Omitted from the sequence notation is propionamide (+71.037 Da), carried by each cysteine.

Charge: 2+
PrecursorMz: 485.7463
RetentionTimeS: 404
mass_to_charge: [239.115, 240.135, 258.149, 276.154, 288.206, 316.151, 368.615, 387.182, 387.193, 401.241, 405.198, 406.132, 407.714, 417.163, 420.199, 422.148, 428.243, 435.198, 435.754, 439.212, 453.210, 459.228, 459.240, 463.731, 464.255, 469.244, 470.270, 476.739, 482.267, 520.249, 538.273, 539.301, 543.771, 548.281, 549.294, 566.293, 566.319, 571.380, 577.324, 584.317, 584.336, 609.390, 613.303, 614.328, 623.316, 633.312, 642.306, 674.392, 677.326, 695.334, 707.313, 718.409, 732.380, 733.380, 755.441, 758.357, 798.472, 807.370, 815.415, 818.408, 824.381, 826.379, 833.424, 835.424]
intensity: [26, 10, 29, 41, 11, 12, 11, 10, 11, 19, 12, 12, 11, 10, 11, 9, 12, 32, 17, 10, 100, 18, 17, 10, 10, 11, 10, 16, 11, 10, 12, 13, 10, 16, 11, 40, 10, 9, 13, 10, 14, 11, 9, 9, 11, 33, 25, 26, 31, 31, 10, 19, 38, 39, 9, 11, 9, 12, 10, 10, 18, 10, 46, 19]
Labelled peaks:
- b2, 239.115
- y2-H2O, 258.149
- y2, 276.154
- int. TVD, 316.151
- y3-H2O, 387.193
- y3, 405.198
- b4-H2O, 435.198
- b4, 453.210
- precursor-H2O²⁺, 476.739
- b5-H2O, 548.281
- b5, 566.293
- y5, 633.312
- b6-H2O, 677.326
- b6, 695.334
- y6, 732.380
- y7-H2O, 815.415
- b7, 824.381
- y7, 833.424
Proposed peptides: {"HTVDIEEK": "very high, 99%"}
PTMs: none; Explained intensity: 48%; Bond coverage: 7 of 7; Protein match: Septin-5 (SEPTIN5, Q99719); Location: 91-98; Measured neutral mass: 969.478 Da; Residues whose order the peaks leave open: none

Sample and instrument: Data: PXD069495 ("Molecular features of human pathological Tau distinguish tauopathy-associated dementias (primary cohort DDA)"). Sample from Homo sapiens. Sample details: material: cerebral cortex; clinical group: chronic traumatic encephalopathy; extract: sarkosyl-insoluble fraction. Proteins were cut into peptides with trypsin. The spectra were recorded on timsTOF Pro.